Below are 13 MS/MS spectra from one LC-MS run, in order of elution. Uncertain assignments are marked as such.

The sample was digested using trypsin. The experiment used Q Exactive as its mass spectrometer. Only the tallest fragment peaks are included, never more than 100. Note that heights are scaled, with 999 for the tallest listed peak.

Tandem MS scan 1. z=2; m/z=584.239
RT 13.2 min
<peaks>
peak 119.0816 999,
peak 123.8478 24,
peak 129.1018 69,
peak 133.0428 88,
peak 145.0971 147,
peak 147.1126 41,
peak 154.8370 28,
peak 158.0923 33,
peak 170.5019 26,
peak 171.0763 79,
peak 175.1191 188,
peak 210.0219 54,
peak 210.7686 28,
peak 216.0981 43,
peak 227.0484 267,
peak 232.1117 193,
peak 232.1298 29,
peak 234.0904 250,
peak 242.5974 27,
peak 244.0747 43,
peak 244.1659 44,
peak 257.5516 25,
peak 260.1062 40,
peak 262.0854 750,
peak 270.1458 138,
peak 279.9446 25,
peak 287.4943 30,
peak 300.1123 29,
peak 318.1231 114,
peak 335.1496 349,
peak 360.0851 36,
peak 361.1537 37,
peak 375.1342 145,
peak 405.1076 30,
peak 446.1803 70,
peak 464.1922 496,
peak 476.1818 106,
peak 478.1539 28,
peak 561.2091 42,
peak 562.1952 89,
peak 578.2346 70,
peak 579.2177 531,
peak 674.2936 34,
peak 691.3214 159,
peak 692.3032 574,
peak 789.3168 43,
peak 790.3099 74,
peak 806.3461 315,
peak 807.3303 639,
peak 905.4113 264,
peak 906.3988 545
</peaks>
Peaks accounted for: y1 (175.1191) | y2 (335.1496) | y3 (464.1922) | y4 (579.2177) | y5 (692.3032) | y6 (807.3303) | y7 (906.3988) | b2 (262.0854) | b3 (361.1537) | b4 (476.1818) | y1-NH3 (158.0923) | y2-NH3 (318.1231) | y3-H2O (446.1803) | y4-H2O (561.2091) | y4-NH3 (562.1952) | y5-H2O (674.2936) | y6-H2O (789.3168) | y6-NH3 (790.3099) | b2-H2O (244.0747) | a2 (234.0904) | int C[Carbamidomethyl]V-CO (232.1117) | int C[Carbamidomethyl]V (260.1062) | int C[Carbamidomethyl]VD (375.1342) | int N[Deamidated]EC[Carbamidomethyl] (405.1076) | imm. C(cam) (133.0428)
Top candidate: TC[Carbamidomethyl]VDIN[Deamidated]EC[Carbamidomethyl]R (prob. 0.99)

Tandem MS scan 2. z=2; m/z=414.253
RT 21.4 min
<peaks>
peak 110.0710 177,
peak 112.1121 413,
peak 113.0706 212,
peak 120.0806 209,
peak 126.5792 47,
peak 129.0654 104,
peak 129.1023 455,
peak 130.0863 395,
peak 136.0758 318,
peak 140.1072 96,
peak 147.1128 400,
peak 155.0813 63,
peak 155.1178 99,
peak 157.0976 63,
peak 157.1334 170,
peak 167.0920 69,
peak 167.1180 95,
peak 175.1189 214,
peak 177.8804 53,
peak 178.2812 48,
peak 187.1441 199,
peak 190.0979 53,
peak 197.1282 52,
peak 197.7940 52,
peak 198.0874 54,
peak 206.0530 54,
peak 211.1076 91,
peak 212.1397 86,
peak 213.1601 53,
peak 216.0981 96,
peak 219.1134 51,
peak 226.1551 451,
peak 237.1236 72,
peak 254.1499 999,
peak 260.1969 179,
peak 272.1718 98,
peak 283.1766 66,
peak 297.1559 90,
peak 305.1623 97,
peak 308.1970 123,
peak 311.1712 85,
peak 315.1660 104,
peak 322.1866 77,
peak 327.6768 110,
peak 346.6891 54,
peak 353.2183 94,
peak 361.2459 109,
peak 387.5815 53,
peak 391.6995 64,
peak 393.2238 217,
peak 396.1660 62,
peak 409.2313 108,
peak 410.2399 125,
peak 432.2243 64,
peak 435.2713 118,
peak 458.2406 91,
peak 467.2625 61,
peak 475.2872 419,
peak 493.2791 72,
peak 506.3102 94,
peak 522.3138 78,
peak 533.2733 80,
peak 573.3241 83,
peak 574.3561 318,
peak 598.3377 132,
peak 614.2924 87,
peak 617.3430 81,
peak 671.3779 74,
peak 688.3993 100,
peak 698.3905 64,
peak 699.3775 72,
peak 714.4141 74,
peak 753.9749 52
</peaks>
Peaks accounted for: y1 (147.1128) | y2 (260.1969) | y3 (361.2459) | y5 (475.2872) | y6 (574.3561) | y7 (688.3993) | b1 (140.1072) | b2 (254.1499) | b3 (353.2183) | b4 (410.2399) | b5 (467.2625) | y1-H2O (129.1023) | y1-NH3 (130.0863) | y7-NH3 (671.3779) | b2-NH3 (237.1236) | a1 (112.1121) | a2 (226.1551) | int VG (157.0976) | int GGT-H2O (198.0874) | int GGT (216.0981) | int VGGT (315.1660)
Top candidate: [Delta:H(2)C(2)]-LNVGGTIK (prob. 0.90)

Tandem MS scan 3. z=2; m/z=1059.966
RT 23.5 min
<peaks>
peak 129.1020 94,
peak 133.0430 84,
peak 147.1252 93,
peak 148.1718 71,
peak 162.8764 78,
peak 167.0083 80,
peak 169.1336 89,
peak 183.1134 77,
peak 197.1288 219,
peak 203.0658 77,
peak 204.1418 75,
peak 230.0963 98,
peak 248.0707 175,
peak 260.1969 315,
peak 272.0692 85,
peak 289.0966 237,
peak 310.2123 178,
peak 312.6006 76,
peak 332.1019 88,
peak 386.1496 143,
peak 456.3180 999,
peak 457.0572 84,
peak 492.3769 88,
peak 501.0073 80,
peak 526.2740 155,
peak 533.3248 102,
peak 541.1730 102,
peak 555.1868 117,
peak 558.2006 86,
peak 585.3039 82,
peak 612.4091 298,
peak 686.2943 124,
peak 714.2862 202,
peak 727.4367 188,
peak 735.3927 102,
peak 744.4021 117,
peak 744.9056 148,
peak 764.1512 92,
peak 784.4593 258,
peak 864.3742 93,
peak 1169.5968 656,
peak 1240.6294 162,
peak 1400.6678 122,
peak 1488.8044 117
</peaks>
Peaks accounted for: y2 (260.1969) | y4 (456.3180) | y6 (612.4091) | y7 (727.4367) | y8 (784.4593) | y11 (1169.5968) | y11^2+ (585.3039) | y12 (1240.6294) | y13 (1400.6678) | y1-H2O (129.1020) | int VP-CO (169.1336) | int VP (197.1288) | int DS (203.0658) | int SC[Carbamidomethyl] (248.0707) | int C[Carbamidomethyl]Q (289.0966) | int PVL (310.2123) | int PC[Carbamidomethyl]Q (386.1496) | int PC[Carbamidomethyl]QGN[Deamidated] (558.2006) | imm. C(cam) (133.0430)
Top candidate: EVDSC[Carbamidomethyl]QC[Carbamidomethyl]APC[Carbamidomethyl]QGN[Deamidated]GVPVLK (prob. 0.90)

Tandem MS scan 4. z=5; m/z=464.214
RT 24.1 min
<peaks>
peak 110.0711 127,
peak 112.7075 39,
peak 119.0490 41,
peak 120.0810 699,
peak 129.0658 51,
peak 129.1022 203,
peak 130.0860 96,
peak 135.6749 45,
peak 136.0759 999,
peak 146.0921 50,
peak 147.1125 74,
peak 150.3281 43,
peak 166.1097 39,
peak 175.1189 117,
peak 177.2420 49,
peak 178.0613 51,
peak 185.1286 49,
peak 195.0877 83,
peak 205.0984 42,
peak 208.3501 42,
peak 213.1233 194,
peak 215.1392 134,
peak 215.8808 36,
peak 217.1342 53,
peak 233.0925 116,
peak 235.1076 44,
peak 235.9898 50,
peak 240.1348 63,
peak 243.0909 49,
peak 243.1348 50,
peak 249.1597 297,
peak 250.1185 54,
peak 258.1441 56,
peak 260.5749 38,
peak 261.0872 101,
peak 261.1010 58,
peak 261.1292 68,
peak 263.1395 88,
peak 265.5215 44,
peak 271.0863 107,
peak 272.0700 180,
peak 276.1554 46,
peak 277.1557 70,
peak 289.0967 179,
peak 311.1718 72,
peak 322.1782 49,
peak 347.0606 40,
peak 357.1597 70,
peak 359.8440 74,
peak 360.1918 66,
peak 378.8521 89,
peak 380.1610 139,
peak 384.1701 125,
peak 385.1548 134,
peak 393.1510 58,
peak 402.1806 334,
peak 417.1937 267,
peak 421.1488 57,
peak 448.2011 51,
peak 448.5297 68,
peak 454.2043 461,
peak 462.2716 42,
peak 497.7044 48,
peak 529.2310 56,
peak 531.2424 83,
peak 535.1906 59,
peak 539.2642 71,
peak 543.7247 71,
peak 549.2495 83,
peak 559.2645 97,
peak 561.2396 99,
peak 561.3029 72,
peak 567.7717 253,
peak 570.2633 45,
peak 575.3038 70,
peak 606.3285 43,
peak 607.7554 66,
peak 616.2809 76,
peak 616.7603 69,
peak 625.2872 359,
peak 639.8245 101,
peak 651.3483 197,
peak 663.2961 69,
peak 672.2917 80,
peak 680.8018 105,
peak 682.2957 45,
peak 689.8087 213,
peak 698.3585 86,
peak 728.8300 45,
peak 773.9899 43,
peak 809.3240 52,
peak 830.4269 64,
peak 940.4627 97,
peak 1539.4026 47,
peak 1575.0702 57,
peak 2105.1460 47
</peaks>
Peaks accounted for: y1 (147.1125) | y2 (276.1554) | y4 (561.3029) | y5 (698.3585) | y7 (940.4627) | y8^2+ (539.2642) | y8^3+ (359.8440) | y9^2+ (567.7717) | y9^3+ (378.8521) | y10^2+ (625.2872) | y10^3+ (417.1937) | y11^2+ (689.8087) | b2 (289.0967) | b3 (402.1806) | b4 (549.2495) | b5 (663.2961) | y1-H2O (129.1022) | y1-NH3 (130.0860) | y2-H2O (258.1441) | y9-NH3^2+ (559.2645) | y10-H2O^2+ (616.2809) | y11-H2O^2+ (680.8018) | b2-H2O (271.0863) | b2-NH3 (272.0700) | b3-H2O (384.1701) | b3-NH3 (385.1548) | b4-H2O (531.2424) | b6-NH3 (809.3240) | a2 (261.1010) | int GH (195.0877) | int LE-CO (215.1392) | int LE (243.1348) | int YL-CO (249.1597) | int YL (277.1557) | imm. H (110.0711) | imm. F (120.0810) | imm. Y (136.0759)
Top candidate: QC[Carbamidomethyl]IFNYLEN[Deamidated]GHNQHREEK (prob. 0.90)

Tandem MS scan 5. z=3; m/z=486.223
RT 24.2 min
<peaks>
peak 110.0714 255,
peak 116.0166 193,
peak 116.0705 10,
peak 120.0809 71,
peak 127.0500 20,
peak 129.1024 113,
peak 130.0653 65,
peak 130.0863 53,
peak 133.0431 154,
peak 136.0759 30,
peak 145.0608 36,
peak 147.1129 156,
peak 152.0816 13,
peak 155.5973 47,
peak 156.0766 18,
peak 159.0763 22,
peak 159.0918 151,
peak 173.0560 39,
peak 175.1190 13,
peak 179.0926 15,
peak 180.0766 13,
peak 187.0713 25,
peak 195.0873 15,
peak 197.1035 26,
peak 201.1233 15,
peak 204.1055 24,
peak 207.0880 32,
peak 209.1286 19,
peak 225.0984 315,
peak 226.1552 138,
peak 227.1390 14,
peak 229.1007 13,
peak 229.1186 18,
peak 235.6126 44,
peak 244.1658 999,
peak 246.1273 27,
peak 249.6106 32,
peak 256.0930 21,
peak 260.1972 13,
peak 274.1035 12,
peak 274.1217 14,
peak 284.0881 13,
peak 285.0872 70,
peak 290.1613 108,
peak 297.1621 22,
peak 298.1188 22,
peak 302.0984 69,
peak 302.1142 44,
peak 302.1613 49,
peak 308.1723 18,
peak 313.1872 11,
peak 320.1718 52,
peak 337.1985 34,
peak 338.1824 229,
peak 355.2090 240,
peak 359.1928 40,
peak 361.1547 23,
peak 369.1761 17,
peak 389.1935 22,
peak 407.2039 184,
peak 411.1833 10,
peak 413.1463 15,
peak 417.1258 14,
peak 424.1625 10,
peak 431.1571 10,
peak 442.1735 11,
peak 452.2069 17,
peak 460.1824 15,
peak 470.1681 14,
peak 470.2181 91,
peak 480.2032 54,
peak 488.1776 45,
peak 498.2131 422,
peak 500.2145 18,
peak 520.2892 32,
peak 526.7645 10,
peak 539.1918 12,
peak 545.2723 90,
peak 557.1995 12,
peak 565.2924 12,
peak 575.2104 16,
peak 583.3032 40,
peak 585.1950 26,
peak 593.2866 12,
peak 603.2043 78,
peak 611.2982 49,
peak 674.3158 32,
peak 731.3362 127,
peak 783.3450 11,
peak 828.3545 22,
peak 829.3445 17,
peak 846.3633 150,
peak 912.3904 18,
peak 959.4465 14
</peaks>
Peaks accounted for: y1 (147.1129) | y2 (244.1658) | y3 (359.1928) | y4 (545.2723) | y5 (674.3158) | y6 (731.3362) | y7 (846.3633) | y8 (959.4465) | b2 (225.0984) | b3 (338.1824) | b4 (498.2131) | b4^2+ (249.6106) | b5 (611.2982) | b7 (783.3450) | b8 (912.3904) | y1-H2O (129.1024) | y1-NH3 (130.0863) | y2-H2O (226.1552) | y2-NH3 (227.1390) | y7-H2O (828.3545) | y7-NH3 (829.3445) | b2-H2O (207.0880) | b3-H2O (320.1718) | b4-H2O (480.2032) | b5-H2O (593.2866) | a2 (197.1035) | a4 (470.2181) | a5 (583.3032) | int N[Deamidated]G-CO (145.0608) | int GE-CO (159.0763) | int N[Deamidated]G (173.0560) | int GE (187.0713) | int SI (201.1233) | int IN[Deamidated] (229.1186) | int IC[Carbamidomethyl]-CO (246.1273) | int IC[Carbamidomethyl] (274.1217) | int N[Deamidated]GE-H2O (284.0881) | int N[Deamidated]GE (302.0984) | int WD (302.1142) | int SIC[Carbamidomethyl] (361.1547) | int EWD-H2O (413.1463) | int EWD (431.1571) | int N[Deamidated]GEW (488.1776) | imm. H (110.0714) | imm. C(cam) (133.0431) | imm. W (159.0918)
Top candidate: HSIC[Carbamidomethyl]IN[Deamidated]GEWDPK (prob. 0.99)

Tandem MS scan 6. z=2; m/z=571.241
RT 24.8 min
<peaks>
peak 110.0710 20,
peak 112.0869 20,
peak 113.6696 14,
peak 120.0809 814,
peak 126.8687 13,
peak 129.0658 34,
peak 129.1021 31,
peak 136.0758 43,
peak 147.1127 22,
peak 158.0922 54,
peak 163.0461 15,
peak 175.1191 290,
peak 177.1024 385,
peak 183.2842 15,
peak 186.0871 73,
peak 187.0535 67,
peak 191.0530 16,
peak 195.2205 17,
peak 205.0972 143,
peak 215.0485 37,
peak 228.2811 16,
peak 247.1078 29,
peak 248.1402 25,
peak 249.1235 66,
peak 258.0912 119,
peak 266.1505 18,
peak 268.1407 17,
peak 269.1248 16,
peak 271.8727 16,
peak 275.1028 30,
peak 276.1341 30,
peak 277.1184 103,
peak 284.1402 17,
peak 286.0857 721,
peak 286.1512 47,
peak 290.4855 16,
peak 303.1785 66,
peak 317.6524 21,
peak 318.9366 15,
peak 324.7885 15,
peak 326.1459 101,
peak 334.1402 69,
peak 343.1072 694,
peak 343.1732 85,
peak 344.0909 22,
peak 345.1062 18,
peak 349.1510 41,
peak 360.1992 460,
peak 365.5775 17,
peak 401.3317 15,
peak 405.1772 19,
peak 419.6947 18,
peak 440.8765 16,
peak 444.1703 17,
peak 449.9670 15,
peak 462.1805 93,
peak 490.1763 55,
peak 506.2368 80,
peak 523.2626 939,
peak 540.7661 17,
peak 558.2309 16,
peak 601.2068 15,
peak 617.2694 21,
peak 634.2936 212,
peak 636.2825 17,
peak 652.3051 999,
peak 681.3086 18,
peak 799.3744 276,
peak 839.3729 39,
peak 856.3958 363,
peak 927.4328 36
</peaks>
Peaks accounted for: y1 (175.1191) | y2 (303.1785) | y3 (360.1992) | y4 (523.2626) | y5 (652.3051) | y6 (799.3744) | y7 (856.3958) | y8 (927.4328) | b2 (215.0485) | b3 (286.0857) | b4 (343.1072) | b5 (490.1763) | y1-NH3 (158.0922) | y2-NH3 (286.1512) | y3-NH3 (343.1732) | y4-NH3 (506.2368) | y5-H2O (634.2936) | y5-H2O^2+ (317.6524) | y7-NH3 (839.3729) | y7-H2O^2+ (419.6947) | b6-H2O (601.2068) | a2 (187.0535) | a3 (258.0912) | a5 (462.1805) | int AG (129.0658) | int GF-CO (177.1024) | int GQ (186.0871) | int GF (205.0972) | int FE-CO (249.1235) | int AGF (276.1341) | int FE (277.1184) | int GFE (334.1402) | int YGQ (349.1510) | int AGFE (405.1772) | imm. R-NH3 (112.0869) | imm. F (120.0809) | imm. Y (136.0758)
Top candidate: C[Pyro-carbamidomethyl]AAGFEYGQR (prob. 0.75)

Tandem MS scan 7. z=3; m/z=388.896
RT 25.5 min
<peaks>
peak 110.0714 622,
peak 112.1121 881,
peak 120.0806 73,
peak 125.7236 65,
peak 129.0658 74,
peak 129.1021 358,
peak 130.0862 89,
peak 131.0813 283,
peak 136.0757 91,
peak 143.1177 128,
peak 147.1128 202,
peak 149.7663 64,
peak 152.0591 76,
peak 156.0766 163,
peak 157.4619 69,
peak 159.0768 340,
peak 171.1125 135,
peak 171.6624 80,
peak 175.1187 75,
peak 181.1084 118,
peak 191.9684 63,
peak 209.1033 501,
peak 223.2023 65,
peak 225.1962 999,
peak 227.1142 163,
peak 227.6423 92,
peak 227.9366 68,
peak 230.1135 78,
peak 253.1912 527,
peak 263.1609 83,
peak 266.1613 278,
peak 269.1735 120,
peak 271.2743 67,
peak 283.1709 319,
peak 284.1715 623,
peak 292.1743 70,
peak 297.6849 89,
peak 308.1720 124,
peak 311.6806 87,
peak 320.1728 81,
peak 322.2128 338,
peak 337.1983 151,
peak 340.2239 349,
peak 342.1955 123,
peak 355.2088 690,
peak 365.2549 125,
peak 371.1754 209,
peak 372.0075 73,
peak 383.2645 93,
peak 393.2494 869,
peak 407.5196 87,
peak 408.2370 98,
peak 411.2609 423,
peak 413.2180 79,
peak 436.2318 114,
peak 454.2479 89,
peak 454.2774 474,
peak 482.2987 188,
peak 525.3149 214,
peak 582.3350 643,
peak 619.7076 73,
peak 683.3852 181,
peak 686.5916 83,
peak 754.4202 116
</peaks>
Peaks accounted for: y1 (147.1128) | y2 (284.1715) | y3 (355.2088) | y4 (454.2774) | y4^2+ (227.6423) | y5 (525.3149) | y5^2+ (263.1609) | y6 (582.3350) | y7 (683.3852) | y7^2+ (342.1955) | y8 (754.4202) | b2 (253.1912) | b3 (340.2239) | b4 (411.2609) | b5 (482.2987) | y1-H2O (129.1021) | y1-NH3 (130.0862) | y2-H2O (266.1613) | y3-H2O (337.1983) | b3-H2O (322.2128) | b4-H2O (393.2494) | a1 (112.1121) | a2 (225.1962) | a4 (383.2645) | int GA (129.0658) | int SA-CO (131.0813) | int AV-CO (143.1177) | int SA (159.0768) | int AV (171.1125) | int AH-CO (181.1084) | int AH (209.1033) | int SAA (230.1135) | int VAH (308.1720) | imm. H (110.0714)
Top candidate: [Delta:H(2)C(2)]-LLSAATGAVAHK (prob. 0.90)

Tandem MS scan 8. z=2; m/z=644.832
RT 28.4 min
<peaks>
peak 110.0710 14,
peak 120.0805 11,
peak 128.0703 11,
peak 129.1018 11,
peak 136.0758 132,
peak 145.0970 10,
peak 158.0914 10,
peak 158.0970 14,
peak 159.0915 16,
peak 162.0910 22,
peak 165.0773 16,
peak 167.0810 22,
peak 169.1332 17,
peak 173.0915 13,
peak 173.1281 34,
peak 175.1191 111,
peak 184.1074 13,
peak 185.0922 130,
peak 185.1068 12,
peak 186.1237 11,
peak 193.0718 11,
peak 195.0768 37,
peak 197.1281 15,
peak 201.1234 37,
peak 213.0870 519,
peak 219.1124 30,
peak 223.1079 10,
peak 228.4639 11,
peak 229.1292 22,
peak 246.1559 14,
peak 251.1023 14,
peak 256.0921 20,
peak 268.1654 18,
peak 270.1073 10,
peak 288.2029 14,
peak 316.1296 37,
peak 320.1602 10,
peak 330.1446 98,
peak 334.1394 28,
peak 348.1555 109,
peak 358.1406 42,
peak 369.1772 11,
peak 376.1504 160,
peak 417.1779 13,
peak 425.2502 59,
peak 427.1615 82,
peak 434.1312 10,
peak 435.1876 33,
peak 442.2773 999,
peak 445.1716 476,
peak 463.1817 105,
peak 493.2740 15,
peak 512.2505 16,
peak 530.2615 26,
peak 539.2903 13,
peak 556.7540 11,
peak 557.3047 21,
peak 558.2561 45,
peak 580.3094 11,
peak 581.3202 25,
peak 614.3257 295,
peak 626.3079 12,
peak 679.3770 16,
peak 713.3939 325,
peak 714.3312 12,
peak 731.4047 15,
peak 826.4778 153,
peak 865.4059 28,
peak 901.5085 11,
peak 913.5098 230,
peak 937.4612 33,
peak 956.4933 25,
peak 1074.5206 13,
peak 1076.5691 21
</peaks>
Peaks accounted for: y1 (175.1191) | y2 (246.1559) | y4 (442.2773) | y5 (557.3047) | y6 (614.3257) | y7 (713.3939) | y8 (826.4778) | y9 (913.5098) | y10 (1076.5691) | b2 (213.0870) | b3 (376.1504) | b4 (463.1817) | y1-NH3 (158.0914) | y2-NH3 (229.1292) | y4-NH3 (425.2502) | y5-H2O (539.2903) | b2-H2O (195.0768) | b3-H2O (358.1406) | b4-H2O (445.1716) | b5-H2O (558.2561) | a1 (128.0703) | a2 (185.0922) | a3 (348.1555) | a4 (435.1876) | int PV-CO (169.1332) | int SL-CO (173.1281) | int PV (197.1281) | int SL (201.1234) | int YS-CO (223.1079) | int YS (251.1023) | int PVA (268.1654) | int GDP (270.1073) | int VGDP (369.1772) | imm. Y (136.0758)
Top candidate: [Delta:H(2)C(2)]-EGYSLVGDPVAR (prob. 0.85)

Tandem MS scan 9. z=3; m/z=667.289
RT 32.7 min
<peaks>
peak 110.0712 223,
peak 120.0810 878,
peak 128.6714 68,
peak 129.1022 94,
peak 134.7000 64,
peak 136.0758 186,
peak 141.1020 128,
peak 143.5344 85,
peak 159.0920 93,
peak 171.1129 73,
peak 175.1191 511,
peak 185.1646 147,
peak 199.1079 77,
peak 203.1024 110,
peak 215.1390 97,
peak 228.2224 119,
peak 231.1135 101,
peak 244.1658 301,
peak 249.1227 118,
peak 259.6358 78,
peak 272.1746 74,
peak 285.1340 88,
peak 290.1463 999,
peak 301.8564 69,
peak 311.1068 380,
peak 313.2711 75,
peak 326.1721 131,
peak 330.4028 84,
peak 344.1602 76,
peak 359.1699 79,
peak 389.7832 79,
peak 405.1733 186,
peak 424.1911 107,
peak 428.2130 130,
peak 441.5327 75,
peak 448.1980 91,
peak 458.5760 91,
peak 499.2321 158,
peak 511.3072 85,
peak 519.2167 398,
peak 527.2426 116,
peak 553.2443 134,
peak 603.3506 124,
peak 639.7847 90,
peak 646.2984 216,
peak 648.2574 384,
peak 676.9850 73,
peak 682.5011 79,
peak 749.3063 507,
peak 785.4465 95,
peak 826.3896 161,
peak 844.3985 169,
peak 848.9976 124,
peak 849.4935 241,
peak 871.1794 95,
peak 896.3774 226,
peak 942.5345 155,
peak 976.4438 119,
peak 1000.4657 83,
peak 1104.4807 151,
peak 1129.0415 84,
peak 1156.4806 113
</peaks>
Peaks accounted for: y1 (175.1191) | y2 (290.1463) | y3 (405.1733) | y4 (519.2167) | y5 (648.2574) | y6 (749.3063) | y7 (896.3774) | b2 (199.1079) | b4 (499.2321) | b5 (646.2984) | b7 (844.3985) | b9 (1104.4807) | b3-H2O (344.1602) | b7-H2O (826.3896) | a2 (171.1129) | int FT-H2O (231.1135) | int FT (249.1227) | int HF (285.1340) | int YHF (448.1980) | imm. H (110.0712) | imm. F (120.0810) | imm. Y (136.0758)
Top candidate: TPYHFPTMEFTENN[Deamidated]DR (prob. 0.99)

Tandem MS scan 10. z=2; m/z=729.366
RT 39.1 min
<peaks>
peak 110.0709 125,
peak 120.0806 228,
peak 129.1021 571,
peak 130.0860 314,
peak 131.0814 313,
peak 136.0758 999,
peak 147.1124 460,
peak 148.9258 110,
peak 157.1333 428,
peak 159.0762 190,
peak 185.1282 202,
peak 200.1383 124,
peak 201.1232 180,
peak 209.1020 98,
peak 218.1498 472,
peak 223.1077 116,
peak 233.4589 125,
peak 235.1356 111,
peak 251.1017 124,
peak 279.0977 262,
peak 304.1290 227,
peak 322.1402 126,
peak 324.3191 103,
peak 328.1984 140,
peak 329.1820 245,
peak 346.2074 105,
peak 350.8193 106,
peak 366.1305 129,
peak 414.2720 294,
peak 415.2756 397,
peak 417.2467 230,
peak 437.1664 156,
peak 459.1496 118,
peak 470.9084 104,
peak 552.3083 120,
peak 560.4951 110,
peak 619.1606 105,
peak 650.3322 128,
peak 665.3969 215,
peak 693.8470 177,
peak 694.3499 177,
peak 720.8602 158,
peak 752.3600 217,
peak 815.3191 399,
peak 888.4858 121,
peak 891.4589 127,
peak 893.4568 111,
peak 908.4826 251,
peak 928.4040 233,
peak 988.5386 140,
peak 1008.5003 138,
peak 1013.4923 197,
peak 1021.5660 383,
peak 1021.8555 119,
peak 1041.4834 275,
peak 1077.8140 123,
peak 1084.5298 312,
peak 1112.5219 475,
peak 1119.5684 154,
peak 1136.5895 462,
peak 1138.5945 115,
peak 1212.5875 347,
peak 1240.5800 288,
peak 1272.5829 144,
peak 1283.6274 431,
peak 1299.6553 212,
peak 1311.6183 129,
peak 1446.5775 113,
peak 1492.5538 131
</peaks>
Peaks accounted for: y1 (147.1124) | y2 (218.1498) | y3 (346.2074) | y4 (417.2467) | y8 (908.4826) | y9 (1021.5660) | y10 (1136.5895) | y11 (1299.6553) | y11^2+ (650.3322) | y12^2+ (693.8470) | b2 (159.0762) | b3 (322.1402) | b4 (437.1664) | b7 (815.3191) | b8 (928.4040) | b9 (1041.4834) | b10 (1112.5219) | b11 (1240.5800) | b12 (1311.6183) | y1-H2O (129.1021) | y1-NH3 (130.0860) | y2-H2O (200.1383) | y2-NH3 (201.1232) | y3-H2O (328.1984) | y3-NH3 (329.1820) | y8-NH3 (891.4589) | y10-NH3 (1119.5684) | b3-H2O (304.1290) | a2 (131.0814) | a9 (1013.4923) | a10 (1084.5298) | a11 (1212.5875) | a12 (1283.6274) | precursor-NH3^2+ (720.8602) | int LA-CO (157.1333) | int LA (185.1282) | int SY-CO (223.1077) | int SY (251.1017) | int YD (279.0977) | int SYD (366.1305) | imm. Y (136.0758) | y12^2+ isotope (694.3499)
Top candidate: ASYDLQDLLAQAK + a sodium ion in place of a proton (+21.982 Da) (site open) (prob. 0.90)

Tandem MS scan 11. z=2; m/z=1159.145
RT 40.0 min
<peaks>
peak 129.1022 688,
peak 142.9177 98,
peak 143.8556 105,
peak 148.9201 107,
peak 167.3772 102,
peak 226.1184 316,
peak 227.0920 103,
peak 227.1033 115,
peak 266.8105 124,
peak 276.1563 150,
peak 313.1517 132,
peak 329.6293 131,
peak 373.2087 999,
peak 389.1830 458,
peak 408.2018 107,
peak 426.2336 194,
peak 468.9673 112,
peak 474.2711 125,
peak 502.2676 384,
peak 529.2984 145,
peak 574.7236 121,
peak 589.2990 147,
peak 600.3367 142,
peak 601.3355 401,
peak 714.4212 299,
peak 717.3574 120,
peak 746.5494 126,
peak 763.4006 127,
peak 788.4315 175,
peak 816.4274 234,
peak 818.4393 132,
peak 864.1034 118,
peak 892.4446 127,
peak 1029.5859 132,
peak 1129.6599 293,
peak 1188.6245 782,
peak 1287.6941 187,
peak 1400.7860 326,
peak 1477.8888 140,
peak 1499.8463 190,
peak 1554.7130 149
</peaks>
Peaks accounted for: y2 (276.1563) | y3 (373.2087) | y5 (529.2984) | y6 (600.3367) | y7 (763.4006) | y11 (1188.6245) | y12 (1287.6941) | y13 (1400.7860) | y14 (1499.8463) | b7 (818.4393) | b10 (1129.6599) | y1-H2O (129.1022) | int PSQ (313.1517) | int PQY (389.1830) | int PSQL (426.2336) | int PQYL (502.2676) | int PSQLY (589.2990) | int PQYLV (601.3355) | int PQYLVL (714.4212)
Top candidate: TSKPQYLVLVPSQLYAGVPEK (prob. 0.90)

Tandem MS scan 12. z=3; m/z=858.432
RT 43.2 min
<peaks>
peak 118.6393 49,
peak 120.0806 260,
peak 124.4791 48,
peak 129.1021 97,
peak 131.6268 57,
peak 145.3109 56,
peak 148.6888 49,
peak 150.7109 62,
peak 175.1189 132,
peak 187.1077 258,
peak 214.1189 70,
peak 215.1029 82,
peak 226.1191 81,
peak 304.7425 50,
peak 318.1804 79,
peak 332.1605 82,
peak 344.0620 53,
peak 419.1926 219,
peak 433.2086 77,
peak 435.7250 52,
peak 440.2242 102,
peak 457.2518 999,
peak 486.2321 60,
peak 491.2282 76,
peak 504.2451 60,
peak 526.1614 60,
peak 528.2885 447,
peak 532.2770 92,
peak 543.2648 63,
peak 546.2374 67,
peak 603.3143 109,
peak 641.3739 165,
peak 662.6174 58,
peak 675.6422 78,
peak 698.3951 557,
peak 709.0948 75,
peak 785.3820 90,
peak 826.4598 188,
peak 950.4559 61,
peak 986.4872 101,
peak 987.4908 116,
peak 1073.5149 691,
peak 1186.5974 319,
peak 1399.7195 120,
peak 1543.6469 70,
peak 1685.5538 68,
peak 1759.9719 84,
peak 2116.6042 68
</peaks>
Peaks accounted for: y1 (175.1189) | y4 (457.2518) | y5 (528.2885) | y6 (641.3739) | y7 (698.3951) | y8 (826.4598) | y9 (986.4872) | y10 (1073.5149) | y11 (1186.5974) | y13 (1399.7195) | b2 (215.1029) | b4 (419.1926) | b5 (532.2770) | b6 (603.3143) | y4-NH3 (440.2242) | a2 (187.1077) | int NV (214.1189) | int PQ (226.1191) | int FGL (318.1804) | imm. F (120.0806) | y9 isotope (987.4908)
Top candidate: DVFGLAAGSDQLNVISC[Carbamidomethyl]QGLAPQGR (prob. 0.99)

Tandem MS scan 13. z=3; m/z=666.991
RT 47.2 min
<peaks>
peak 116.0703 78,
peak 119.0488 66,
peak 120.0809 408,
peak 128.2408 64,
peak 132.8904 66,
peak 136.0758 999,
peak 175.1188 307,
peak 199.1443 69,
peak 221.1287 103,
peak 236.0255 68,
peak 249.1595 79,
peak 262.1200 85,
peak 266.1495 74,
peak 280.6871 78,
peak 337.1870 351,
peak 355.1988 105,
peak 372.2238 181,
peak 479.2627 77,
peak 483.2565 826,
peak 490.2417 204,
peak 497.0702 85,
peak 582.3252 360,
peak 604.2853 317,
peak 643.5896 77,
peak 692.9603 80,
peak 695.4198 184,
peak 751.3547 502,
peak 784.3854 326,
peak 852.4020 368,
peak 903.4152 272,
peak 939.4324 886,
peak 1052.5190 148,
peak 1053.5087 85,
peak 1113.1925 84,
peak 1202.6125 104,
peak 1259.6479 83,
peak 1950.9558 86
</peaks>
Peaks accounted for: y1 (175.1188) | y3 (490.2417) | y4 (604.2853) | y5 (751.3547) | y6 (852.4020) | y7 (939.4324) | y8 (1052.5190) | b3 (355.1988) | b4 (483.2565) | b5 (582.3252) | b7 (784.3854) | b3-H2O (337.1870) | a2 (199.1443) | int FN (262.1200) | imm. F (120.0809) | imm. Y (136.0758)
Top candidate: [Delta:H(2)C(2)]-LSQQVSDYLSTFNWER (prob. 0.90)